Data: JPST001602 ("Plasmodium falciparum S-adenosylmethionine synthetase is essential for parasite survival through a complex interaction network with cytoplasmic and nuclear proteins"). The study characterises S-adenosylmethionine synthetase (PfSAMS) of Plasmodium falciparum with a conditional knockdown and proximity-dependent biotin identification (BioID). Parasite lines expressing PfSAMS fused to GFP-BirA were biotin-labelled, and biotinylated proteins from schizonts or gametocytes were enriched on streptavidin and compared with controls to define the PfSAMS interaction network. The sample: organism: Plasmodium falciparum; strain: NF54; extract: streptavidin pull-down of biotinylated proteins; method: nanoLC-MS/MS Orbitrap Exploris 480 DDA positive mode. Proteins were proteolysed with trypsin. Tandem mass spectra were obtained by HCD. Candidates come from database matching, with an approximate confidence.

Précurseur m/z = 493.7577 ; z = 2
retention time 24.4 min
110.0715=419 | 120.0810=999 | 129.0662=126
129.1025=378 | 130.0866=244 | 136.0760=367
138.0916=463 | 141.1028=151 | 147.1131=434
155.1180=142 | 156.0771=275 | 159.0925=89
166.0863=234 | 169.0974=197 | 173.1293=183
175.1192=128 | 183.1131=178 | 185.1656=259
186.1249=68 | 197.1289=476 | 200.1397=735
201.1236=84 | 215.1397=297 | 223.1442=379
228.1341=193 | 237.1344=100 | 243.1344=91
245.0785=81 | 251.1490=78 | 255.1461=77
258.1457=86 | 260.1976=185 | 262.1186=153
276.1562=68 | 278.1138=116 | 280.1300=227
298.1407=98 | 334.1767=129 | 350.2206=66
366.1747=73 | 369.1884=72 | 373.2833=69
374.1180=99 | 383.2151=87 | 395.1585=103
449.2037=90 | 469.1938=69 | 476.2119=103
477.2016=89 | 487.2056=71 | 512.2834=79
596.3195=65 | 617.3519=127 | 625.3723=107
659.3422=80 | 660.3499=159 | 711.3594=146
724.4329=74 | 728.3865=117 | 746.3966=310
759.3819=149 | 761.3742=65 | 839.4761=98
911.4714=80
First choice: NIYNINVH 0.70; alternatively other 0.30
Observed mass: 985.501 Da
Peak assignments: y1 at 156.08, y2 at 255.15, y3 at 369.19, y5 at 596.32, y6 at 759.38, b2 at 228.13, y2-H2O at 237.13, a2 at 200.14, H immonium at 110.07, Y immonium at 136.08